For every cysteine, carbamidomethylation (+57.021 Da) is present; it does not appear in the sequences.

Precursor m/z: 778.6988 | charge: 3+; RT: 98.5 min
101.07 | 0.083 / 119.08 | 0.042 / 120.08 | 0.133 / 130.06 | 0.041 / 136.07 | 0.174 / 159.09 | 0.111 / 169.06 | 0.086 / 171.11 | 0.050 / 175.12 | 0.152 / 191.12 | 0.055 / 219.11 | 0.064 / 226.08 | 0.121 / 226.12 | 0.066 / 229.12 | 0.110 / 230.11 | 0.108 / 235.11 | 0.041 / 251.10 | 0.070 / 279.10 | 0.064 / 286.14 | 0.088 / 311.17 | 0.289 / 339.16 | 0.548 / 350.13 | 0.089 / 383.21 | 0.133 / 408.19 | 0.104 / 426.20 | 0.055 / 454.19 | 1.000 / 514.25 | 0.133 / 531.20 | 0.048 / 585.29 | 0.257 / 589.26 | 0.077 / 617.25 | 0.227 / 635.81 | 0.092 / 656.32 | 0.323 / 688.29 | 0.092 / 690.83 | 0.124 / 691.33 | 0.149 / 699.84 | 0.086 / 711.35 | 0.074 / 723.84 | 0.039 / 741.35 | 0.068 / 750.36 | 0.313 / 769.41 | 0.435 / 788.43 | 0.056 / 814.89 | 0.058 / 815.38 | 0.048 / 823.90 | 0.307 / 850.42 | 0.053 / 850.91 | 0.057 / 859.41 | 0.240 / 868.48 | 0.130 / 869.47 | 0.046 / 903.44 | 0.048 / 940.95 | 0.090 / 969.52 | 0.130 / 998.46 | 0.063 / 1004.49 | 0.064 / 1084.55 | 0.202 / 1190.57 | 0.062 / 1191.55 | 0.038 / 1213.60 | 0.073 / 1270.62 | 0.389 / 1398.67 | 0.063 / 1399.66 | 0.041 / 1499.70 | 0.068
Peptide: AN[Ammonia-loss]GLDYAFTQGEDTVLAAMAHR
Confidence: 0.70
Also possible: none found
Measured neutral mass: 2333.075 Da
Peaks accounted for: 175.12: y1, 383.21: y3, 514.25: y4, 585.29: y5, 656.32: y6, 769.41: y7, 868.48: y8, 969.52: y9, 1084.55: y10, 1213.60: y11, 1270.62: y12, 635.81: y12^2, 1398.67: y13, 699.84: y13^2, 750.36: y14^2, 823.90: y15^2, 859.41: y16^2, 940.95: y17^2, 998.46: y18^2, 169.06: b2, 226.08: b3, 339.16: b4, 454.19: b5, 617.25: b6, 688.29: b7, 690.83: y13-18^2, 691.33: y13-17^2, 741.35: y14-18^2, 814.89: y15-18^2, 815.38: y15-17^2, 850.91: y16-17^2, 311.17: a4, 426.20: a5, 589.26: a6, 171.11: int GL, 191.12: int AF-28, 219.11: int AF, 229.12: int LD, 230.11: int TQ, 235.11: int YA, 251.10: int DY-28, 279.10: int DY, 286.14: int GLD, 350.13: int DYA, 101.07: imm Q, 120.08: imm F, 136.07: imm Y

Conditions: Biological source: Marchantia polymorpha. Sample conditions: run type: fraction series; material: thallus with rhizoids; pooled conditions: Tak-1, Tak-2, Mpfer-1, Mpmri-1; extract: strong cation exchange fractionation; fraction: SCX fraction 7. The protease here was trypsin. Note that the data were acquired on Q Exactive Plus with HCD fragmentation.